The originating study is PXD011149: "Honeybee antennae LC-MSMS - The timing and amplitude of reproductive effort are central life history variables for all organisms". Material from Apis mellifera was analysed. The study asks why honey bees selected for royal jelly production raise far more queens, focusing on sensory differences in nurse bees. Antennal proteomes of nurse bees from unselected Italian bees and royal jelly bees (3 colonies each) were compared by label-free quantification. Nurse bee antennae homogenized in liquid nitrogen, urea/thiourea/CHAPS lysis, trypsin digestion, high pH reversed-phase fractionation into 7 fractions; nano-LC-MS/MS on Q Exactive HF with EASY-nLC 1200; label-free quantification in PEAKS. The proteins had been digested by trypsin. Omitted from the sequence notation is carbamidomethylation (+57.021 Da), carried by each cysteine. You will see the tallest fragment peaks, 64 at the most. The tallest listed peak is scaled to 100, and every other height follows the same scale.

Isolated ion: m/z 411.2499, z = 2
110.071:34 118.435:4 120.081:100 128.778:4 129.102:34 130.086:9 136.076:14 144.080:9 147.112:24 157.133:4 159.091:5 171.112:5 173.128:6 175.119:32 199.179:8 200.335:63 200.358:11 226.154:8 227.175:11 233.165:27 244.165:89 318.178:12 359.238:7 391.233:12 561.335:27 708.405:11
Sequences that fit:
1) IFGIFPK: 99%
Modified residues: none | Chemical formula: C43H64N8O8 | Theoretical neutral mass: 820.4847 Da | Error: +0.7 ppm | Bonds covered: 6 of 6 | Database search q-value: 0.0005 | Source protein: Cleft lip and palate transmembrane protein 1 homolog (LOC727027, A0A7M7G0C7) | Position in protein: 476-482 | Species: Apis mellifera
Peak annotations:
m/z 147.11: y(1) +K
m/z 244.17: y(2) +P
m/z 391.23: y(3) +F
m/z 561.34: y(5) +GI
m/z 708.41: y(6) +F
m/z 318.18: b(3) +IFG
m/z 129.10: y(1)-H2O
m/z 130.09: y(1)-NH3
m/z 226.15: y(2)-H2O
m/z 233.17: a(2)
m/z 171.11: int. GI
m/z 120.08: immonium F